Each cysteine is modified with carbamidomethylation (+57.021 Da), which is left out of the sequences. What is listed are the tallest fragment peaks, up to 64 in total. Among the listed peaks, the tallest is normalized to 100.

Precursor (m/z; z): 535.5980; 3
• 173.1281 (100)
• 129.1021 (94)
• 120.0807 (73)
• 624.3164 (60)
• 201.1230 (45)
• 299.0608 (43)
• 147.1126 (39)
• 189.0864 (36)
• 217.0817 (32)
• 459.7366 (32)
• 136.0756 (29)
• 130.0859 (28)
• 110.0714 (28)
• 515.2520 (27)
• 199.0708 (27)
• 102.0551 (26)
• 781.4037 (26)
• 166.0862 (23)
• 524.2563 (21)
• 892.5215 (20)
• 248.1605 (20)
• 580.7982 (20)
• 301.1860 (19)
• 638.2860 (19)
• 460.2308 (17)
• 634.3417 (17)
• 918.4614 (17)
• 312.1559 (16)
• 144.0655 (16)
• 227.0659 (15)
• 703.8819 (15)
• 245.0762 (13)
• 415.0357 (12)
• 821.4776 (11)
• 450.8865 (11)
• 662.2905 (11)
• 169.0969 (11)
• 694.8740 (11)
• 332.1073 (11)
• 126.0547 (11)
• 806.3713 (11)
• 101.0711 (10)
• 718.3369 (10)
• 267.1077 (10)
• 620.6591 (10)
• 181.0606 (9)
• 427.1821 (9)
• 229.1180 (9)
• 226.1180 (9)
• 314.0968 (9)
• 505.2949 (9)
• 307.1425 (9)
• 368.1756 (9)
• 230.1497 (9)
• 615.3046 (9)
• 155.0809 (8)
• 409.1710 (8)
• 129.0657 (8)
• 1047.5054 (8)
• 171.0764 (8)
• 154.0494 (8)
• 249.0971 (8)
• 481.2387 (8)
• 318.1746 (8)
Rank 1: EDISIEHFEGTVTK - 99%
Modified residues: none
Elemental formula: C70H109N17O26
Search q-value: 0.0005
Peptide ends: one end was not made by the enzyme
Explained peaks: 102.0551 is a1, 110.0714 is imm(H), 120.0807 is imm(F), 129.1021 is y1-H2O, 130.0859 is y1-NH3, 147.1126 is y1, 173.1281 is internal-IS-CO, 201.1230 is internal-IS, 217.0817 is a2, 227.0659 is b2-H2O, 229.1180 is internal-DI, 230.1497 is y2-H2O, 245.0762 is b2, 248.1605 is y2, 249.0971 is internal-EH-H2O, 267.1077 is internal-EH, 427.1821 is b4-H2O, 459.7366 is y8(2+), 505.2949 is y5, 515.2520 is y9-H2O(2+), 524.2563 is y9(2+), 580.7982 is y10(2+), 615.3046 is y11-H2O(2+), 624.3164 is y11(2+), 634.3417 is y6, 781.4037 is y7, 806.3713 is b7-H2O, 918.4614 is y8, 1047.5054 is y9

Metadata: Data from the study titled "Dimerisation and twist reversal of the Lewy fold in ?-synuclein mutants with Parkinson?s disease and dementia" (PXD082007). Species: Homo sapiens. Sarkosyl-insoluble pellets dissolved in hexafluoroisopropanol, dried, reduced/alkylated in urea, digested with Lys-C then trypsin, desalted on C18/Poros R3 stage tips; label-free LC-MS/MS on Q Exactive Plus Orbitrap. The sample: material: brain; extract: sarkosyl-insoluble fraction; method: label-free LC-MS/MS, Q Exactive Plus. Digestion enzyme: trypsin. The method of fragmentation was HCD.